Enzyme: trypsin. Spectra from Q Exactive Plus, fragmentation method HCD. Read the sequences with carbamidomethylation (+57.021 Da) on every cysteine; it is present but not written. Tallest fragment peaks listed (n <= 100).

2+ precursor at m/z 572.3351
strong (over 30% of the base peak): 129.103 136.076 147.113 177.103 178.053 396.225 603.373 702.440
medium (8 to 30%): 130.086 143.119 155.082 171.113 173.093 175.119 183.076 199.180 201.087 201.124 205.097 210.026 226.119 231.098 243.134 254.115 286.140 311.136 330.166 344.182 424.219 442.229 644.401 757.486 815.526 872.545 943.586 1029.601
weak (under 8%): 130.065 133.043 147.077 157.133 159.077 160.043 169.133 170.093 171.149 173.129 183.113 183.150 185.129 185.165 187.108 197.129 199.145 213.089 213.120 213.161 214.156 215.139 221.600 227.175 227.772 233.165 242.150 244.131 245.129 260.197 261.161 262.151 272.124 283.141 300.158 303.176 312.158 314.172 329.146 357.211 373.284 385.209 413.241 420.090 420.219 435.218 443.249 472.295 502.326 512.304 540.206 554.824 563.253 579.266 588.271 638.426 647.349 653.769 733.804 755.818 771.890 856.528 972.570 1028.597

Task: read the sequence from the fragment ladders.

The precursor ion (m/z 572.3351, charge 2+) has a neutral mass of 1142.656 Da.

y ladder as read from the C-terminus, with water plus a proton (19.018) as the base:
y1 147.113: +128.095 = K
y2 260.197: +113.084 = L/I
y3 373.284: +113.087 = L/I
y4 502.326: +129.042 = E
y5 603.373: +101.047 = T
y6 702.440: +99.067 = V
y7 815.526: +113.086 = L/I
y8 872.545: +57.019 = G
y9 943.586: +71.041 = A
Whole peptide (MH+) minus the last y ion: 200.08 = a gap that could be A + E

From a start of one proton (1.007), the b ions read from the N-terminal end:
b2 201.087: +200.080 = a gap that could be A + E
b3 272.124: +71.037 = A
b4 329.146: +57.022 = G
b5 442.229: +113.083 = L/I

So far the sequence reads [gap 200.080]AGLVTELLK, with masses in place of the unread parts. L = Leu or Ile.

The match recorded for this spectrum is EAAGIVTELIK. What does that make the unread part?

200.080: EA, 200.080 by calculation
The whole peptide comes to 1142.655 Da, against 1142.656 measured.

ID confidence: confident
Identified fragments: 147.113 = y1 | 260.197 = y2 | 373.284 = y3 | 502.326 = y4 | 603.373 = y5 | 702.440 = y6 | 815.526 = y7 | 872.545 = y8 | 943.586 = y9 | 472.295 = y9++ | 201.087 = b2 | 272.124 = b3 | 329.146 = b4 | 442.229 = b5 | 129.103 = y1-H2O | 130.086 = y1-NH3 | 183.076 = b2-H2O | 254.115 = b3-H2O | 311.136 = b4-H2O | 424.219 = b5-H2O | 173.093 = a2 | 244.131 = a3 | 242.150 = int AGI | 312.158 = int VTE-H2O | 330.166 = int VTE | 344.182 = int TEL | 443.249 = int IVTE
Likely co-fragmented peptide: IGDVLEAVVVK, charge 2, m/z 571.35; its peaks: 171.113 = b2 | 286.140 = b3 | 385.209 = b4 | 644.401 = y6 | 757.486 = y7 | 1028.597 = y10